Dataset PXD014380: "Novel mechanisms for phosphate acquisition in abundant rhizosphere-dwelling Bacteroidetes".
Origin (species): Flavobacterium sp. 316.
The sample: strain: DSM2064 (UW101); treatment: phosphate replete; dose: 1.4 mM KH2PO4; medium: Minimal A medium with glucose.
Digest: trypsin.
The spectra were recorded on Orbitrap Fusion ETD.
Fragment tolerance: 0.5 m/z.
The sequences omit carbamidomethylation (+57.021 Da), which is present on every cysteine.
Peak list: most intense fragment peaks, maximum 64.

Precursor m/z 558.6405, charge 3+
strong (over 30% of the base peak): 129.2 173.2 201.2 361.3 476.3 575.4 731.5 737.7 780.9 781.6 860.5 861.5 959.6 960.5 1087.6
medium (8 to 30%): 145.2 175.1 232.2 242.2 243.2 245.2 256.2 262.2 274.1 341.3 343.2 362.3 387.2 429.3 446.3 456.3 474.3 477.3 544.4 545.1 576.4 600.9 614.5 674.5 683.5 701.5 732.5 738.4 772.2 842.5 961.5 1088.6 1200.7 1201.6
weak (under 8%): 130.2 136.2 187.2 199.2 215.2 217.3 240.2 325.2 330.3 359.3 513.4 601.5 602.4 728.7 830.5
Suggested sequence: ISGTELKVDGVVDVSR
Assignment confidence: confident, 99%
Formula: C71H124N20O26
Monoisotopic mass: 1672.8996 Da
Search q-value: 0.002
Protein match: TonB-dependent receptor, plug (NU08_2201, A0A444VYC0)
Location: 243-258
Stretches of unproven order: G3-T4, E5-L6, K7-D9
Ion assignments:
| m/z | ion |
|---|---|
| 175.1 | y1 |
| 262.2 | y2 |
| 361.3 | y3 |
| 476.3 | y4 |
| 575.4 | y5 |
| 674.5 | y6 |
| 731.5 | y7 |
| 737.7 | y14++ |
| 780.9 | y15++ |
| 201.2 | b2 |
| 359.3 | b4 |
| 601.5 | b6 |
| 245.2 | y2-NH3 |
| 343.2 | y3-H2O |
| 772.2 | y15-H2O++ |
| 240.2 | b3-H2O |
| 341.3 | b4-H2O |
| 173.2 | a2 |
| 701.5 | a7 |
| 362.3 | y3 isotope |
| 477.3 | y4 isotope |
| 576.4 | y5 isotope |
| 732.5 | y7 isotope |